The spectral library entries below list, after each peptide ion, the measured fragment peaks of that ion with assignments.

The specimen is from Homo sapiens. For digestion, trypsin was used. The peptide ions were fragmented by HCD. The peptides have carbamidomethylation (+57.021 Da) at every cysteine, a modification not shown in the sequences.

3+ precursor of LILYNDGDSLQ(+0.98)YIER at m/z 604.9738
```text
709.35 (10000) [y5]
580.31 (9482) [y4]
199.18 (4971) [a2]
227.18 (4006) [b2]
417.25 (3318) [y3]
136.08 (3257) [imm Y]
175.12 (2496) [y1]
304.16 (2479) [y2]
749.84 (2434)
173.13 (2112) [internal-SL-28]
693.29 (1902)
849.90 (1841)
806.38 (1703)
201.12 (1678) [internal-SL]
249.16 (1671) [internal-LY-28]
822.44 (1595) [y6]
909.47 (1571) [y7]
691.34 (1449) [y5-18]
340.26 (1305) [b3]
964.44 (1199)
296.20 (1052)
564.25 (986)
628.78 (953)
243.13 (888) [internal-LQ(+0.98)]
991.47 (876) [b9]
277.15 (872) [internal-LY]
1127.49 (782)
1310.59 (747) [y11]
684.29 (701)
974.46 (682) [b9-18 isotope]
1081.52 (670) [y9]
973.46 (652) [b9-18]
904.43 (606) [b8]
565.19 (585)
402.12 (548) [internal-NDGD]
1024.49 (521) [y8]
506.22 (517) [internal-LYND]
215.14 (497) [internal-LQ(+0.98)-28]
1196.54 (473) [y10]
1256.53 (473)
765.30 (461)
393.14 (461) [internal-YND]
230.08 (459) [internal-ND]
748.28 (435)
314.21 (430)
619.77 (424)
247.11 (422)
708.37 (409)
278.11 (400) [internal-YN]
861.37 (393)
287.14 (389) [y2-17]
860.38 (377)
795.36 (371)
290.66 (363) [y4(2+)]
503.32 (356) [b4]
269.12 (343)
617.37 (343) [b5]
563.28 (339) [y4-17]
956.43 (328)
747.29 (322)
265.12 (315)
907.42 (306)
391.20 (305) [internal-LYN]
475.33 (303) [a4]
```
Probability correct: 99%

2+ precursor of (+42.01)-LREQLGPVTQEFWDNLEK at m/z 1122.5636
```text
1113.56 (10000) [parent-18(2+)]
1114.05 (3094) [parent-17(2+)]
1440.74 (2817) [b12]
1741.86 (2614) [b14]
503.28 (2224) [y4]
935.53 (2110) [b8]
276.16 (1764) [y2]
1626.82 (1528) [b13]
1968.99 (1475) [b16]
147.11 (1425) [y1]
739.41 (1376) [b6]
1293.68 (1321) [b11]
1855.90 (1304) [b15]
985.01 (1286) [b16(2+)]
258.14 (1284) [y2-18]
1105.05 (1259)
159.09 (1211) [imm W]
1505.75 (1107) [y12]
804.39 (1027) [y6]
1474.75 (1015)
682.39 (1013) [b5]
618.31 (989) [y5]
951.48 (970)
1941.00 (966)
1036.59 (958) [b9]
1344.68 (943)
1072.04 (906)
1562.77 (905) [y13]
201.12 (887) [internal-VT]
1100.09 (760)
1100.57 (678)
419.23 (637)
215.14 (629)
389.24 (627) [y3]
566.29 (623)
813.92 (618) [b13(2+)]
872.42 (604)
1828.19 (601)
1113.00 (593)
1376.62 (586)
1509.84 (578)
485.74 (577)
102.02 (563)
770.36 (562)
245.98 (558)
441.24 (555) [b3]
628.02 (553)
315.95 (541)
129.10 (540) [y1-18]
547.18 (538)
591.27 (537)
812.59 (537)
140.04 (530)
151.88 (525)
104.65 (517)
437.25 (512)
201.49 (499)
239.18 (486)
364.94 (483)
187.77 (477)
285.74 (465)
100.42 (449)
```
Probability correct: 99%